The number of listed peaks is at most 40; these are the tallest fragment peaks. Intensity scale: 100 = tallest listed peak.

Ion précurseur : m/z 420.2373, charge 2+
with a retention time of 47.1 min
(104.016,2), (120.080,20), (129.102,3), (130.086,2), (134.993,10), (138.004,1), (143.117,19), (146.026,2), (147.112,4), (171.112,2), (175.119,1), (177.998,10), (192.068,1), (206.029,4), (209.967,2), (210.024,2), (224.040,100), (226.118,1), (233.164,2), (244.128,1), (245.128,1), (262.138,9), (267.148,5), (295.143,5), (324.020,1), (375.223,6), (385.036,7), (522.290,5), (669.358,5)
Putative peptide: GLFFIDK, probability 0.99
Mods: none; Monoisotopic mass: 838.4589 Da; Mass error: +1.4 ppm; Explained intensity: 32%; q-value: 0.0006; Observed mass: 838.460 Da
Assignments: 120.080 -> F immonium, 129.102 -> y1-H2O+, 130.086 -> y1-NH3+, 143.117 -> a2+, 147.112 -> y1+, 171.112 -> b2+, 244.128 -> y2-H2O+, 262.138 -> y2+, 375.223 -> y3+, 522.290 -> y4+, 669.358 -> y5+

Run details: The proteins underwent trypsin digestion. Source instrument: Q Exactive HF.